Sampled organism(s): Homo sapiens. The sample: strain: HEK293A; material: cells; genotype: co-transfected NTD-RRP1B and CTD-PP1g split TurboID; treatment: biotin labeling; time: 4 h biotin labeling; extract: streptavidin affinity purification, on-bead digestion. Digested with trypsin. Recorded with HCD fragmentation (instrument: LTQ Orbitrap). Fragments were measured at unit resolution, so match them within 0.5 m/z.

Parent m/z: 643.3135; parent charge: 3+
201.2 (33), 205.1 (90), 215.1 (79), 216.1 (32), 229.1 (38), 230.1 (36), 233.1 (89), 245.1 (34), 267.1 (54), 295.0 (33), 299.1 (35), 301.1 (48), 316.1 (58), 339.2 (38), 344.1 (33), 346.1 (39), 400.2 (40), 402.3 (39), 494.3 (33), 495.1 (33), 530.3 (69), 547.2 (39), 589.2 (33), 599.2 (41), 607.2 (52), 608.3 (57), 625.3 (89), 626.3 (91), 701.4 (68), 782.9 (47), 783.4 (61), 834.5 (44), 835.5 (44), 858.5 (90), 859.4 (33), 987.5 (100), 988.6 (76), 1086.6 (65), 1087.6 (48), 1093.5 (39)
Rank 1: MTMYADEVESQLKNIR 99%
Modifications: none
Elemental formula: C81H134N22O28S2
Error: +0.4 ppm
Share of listed intensity explained: 49%
Bonds covered: 9 of 15
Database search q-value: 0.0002
Observed mass: 1926.919 Da
Peak annotations: 205.1 -> a2; 215.1 -> b2-H2O; 233.1 -> b2; 346.1 -> b3-H2O; 402.3 -> y3; 494.3 -> y8++; 530.3 -> y4; 608.3 -> y10++; 701.4 -> y12++; 783.4 -> y13++; 858.5 -> y7; 859.4 -> y7 13C; 987.5 -> y8; 988.6 -> y8 13C; 1086.6 -> y9; 1087.6 -> y9 13C